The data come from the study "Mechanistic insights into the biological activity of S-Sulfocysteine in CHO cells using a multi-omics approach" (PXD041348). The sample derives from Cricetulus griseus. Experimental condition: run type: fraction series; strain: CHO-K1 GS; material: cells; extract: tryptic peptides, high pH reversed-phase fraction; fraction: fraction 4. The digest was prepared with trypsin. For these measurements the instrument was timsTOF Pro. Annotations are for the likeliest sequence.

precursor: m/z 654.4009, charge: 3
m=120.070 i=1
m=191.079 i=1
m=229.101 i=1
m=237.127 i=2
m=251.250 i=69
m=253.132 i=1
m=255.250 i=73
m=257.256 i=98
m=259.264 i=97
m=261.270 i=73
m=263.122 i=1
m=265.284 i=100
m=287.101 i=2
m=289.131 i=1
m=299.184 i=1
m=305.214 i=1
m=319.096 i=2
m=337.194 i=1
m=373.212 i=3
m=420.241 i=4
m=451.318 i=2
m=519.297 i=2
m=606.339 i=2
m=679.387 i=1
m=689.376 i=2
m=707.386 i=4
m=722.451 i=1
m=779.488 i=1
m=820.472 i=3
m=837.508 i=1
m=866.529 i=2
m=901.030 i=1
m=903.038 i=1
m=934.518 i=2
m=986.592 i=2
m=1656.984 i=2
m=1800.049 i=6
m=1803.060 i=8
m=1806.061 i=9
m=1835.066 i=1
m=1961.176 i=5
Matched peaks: y1 = 451.318 | b1 = 420.241 | b3 = 606.339 | b4 = 707.386 | b5 = 820.472 | b6 = 934.518 | b4-18 = 689.376 | precursor = 1961.176 | tag ion = 305.214
Candidate sequences:
1) (tmtpro)-DVSTLNSGK(tmtpro)K(tmtpro) (prob. 0.90)
Intensity explained: 4%
Backbone bonds with an ion: 6 of 9
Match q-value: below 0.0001
Species: Cricetulus griseus
Precursor neutral mass: 1960.181 Da
Order taken from the database: V2-S3, S7-K9